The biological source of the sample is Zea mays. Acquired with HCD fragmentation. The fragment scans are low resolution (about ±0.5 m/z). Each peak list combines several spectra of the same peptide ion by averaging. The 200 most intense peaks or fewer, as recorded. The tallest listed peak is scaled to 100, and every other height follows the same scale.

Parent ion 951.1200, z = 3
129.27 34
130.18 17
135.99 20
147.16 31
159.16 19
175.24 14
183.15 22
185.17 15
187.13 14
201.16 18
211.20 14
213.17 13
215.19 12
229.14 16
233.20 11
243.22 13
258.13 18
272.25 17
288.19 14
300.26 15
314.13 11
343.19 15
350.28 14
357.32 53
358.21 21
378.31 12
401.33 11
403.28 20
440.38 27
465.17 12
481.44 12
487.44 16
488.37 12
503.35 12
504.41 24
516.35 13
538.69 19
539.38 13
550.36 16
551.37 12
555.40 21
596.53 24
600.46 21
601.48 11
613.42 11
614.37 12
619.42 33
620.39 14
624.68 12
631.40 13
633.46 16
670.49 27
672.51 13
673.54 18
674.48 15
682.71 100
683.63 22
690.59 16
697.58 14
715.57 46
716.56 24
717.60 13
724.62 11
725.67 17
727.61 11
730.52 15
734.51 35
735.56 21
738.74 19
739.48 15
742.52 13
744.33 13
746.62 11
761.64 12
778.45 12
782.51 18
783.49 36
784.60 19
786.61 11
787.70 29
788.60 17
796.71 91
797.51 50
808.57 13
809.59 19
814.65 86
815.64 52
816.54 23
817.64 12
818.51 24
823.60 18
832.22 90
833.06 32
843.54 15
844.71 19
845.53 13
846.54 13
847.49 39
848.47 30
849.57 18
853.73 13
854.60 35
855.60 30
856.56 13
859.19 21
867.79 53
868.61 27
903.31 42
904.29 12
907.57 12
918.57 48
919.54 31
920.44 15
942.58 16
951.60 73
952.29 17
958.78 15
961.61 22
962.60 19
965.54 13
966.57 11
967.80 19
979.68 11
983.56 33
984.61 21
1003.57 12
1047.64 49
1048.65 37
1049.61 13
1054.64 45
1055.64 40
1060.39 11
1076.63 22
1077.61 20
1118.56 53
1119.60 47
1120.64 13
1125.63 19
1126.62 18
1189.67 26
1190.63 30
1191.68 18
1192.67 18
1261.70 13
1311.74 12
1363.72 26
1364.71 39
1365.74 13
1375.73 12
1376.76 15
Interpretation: VLHHLDVFDDGDLDAAAEALDDM[Oxidation]PIK
Confidence in the match: 99%
Other contenders: none
Calculated mass: 2850.3382 Da | Share of listed intensity explained: 40% | Backbone bonds with an ion: 21 of 25 | Order not fixed by the main ion series: H4-L5, D10-D12, P24-I25
Peak labels:
- y1-H2O, 129.27
- y1, 147.16
- b2, 213.17
- b3, 350.28
- y3, 357.32
- y4, 504.41
- b5, 600.46
- y5, 619.42
- y5 isotope, 620.39
- b12++, 682.71
- b6, 715.57
- b6 isotope, 716.56
- y6, 734.51
- y6 isotope, 735.56
- b22+++, 783.49
- b14++, 796.71
- b7, 814.65
- b7 isotope, 815.64
- b15++, 832.22
- y7, 847.49
- b16++, 867.79
- b17++, 903.31
- y8, 918.57
- y8 isotope, 919.54
- b8, 961.61
- b18++, 967.80
- y9, 1047.64
- y9 isotope, 1048.65
- b9, 1076.63
- y10, 1118.56
- y10 isotope, 1119.60
- y11, 1189.67
- b12, 1363.72
- y13, 1375.73
- y25++, 1376.76